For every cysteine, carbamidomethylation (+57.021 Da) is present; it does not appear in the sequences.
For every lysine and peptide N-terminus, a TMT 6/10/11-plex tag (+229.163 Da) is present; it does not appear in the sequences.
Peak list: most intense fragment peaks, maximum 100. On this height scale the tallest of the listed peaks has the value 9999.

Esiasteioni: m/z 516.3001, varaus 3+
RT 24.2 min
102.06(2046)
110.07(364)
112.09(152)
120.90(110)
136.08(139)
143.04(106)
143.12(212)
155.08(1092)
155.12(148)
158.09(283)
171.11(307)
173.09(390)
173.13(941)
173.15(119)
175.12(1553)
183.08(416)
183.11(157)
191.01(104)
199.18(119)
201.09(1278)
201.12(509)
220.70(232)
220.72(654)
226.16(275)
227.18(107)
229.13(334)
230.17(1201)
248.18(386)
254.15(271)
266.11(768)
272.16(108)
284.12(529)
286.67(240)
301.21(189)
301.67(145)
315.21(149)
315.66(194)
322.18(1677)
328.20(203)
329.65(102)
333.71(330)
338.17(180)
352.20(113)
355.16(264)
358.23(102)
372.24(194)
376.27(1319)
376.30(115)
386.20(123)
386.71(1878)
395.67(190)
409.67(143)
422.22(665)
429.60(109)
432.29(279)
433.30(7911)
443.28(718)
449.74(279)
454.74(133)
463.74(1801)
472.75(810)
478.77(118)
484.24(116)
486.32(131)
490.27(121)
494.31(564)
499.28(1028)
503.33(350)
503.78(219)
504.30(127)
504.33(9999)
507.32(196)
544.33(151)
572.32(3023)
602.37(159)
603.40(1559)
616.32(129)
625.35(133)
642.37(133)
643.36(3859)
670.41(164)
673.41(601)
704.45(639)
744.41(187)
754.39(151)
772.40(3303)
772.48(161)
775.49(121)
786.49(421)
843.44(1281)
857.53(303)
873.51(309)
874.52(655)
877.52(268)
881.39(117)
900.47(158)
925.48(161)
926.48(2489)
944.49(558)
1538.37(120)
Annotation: 102.06 is E immonium, 143.12 is VA-CO internal, 155.08 is AT-H2O internal, 171.11 is VA internal, 173.09 is AT internal, 173.13 is TV-CO internal, 183.08 is AE-H2O internal, 183.11 is TV-H2O internal, 201.09 is AE internal, 201.12 is TV internal, 230.17 is tag ion, 254.15 is ATV-H2O internal, 272.16 is ATV internal, 301.21 is b(1), 372.24 is b(2), 376.27 is y(1), 433.30 is y(2), 443.28 is b(3), 486.32 is y(3)-H2O, 504.33 is y(3), 544.33 is a(4), 572.32 is b(4), 603.40 is y(4), 625.35 is b(5)-H2O, 643.36 is b(5), 704.45 is y(5), 744.41 is a(6), 754.39 is b(6)-H2O, 772.40 is b(6), 775.49 is y(6), 843.44 is b(7), 926.48 is b(8)-H2O, 944.49 is b(8)
What it could be:
* AAAEAEATVAGK (99%)
Formula: C61[13C]8H117N15[15N]2O22; Theoretical neutral mass: 1545.8768 Da; Precursor mass error: +1.1 ppm; Bonds covered: 11 of 11; Protein: C4-dicarboxylate ABC transporter substrate-binding protein (DQK91_02430, A0A6P1ZLW4); Location: 330-341; Species: Oceanidesulfovibrio marinus; Order not fixed by the main ion series: none

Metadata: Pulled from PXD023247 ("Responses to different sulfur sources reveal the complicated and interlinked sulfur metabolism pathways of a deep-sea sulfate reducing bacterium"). Sample from Oceanidesulfovibrio marinus. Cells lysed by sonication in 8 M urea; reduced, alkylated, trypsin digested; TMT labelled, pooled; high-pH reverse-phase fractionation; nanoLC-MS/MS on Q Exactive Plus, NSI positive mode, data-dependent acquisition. Experimental condition: run type: fraction series; strain: CS1; material: cells. The protein sample was treated with trypsin for digestion. Acquired on Q Exactive Plus with HCD.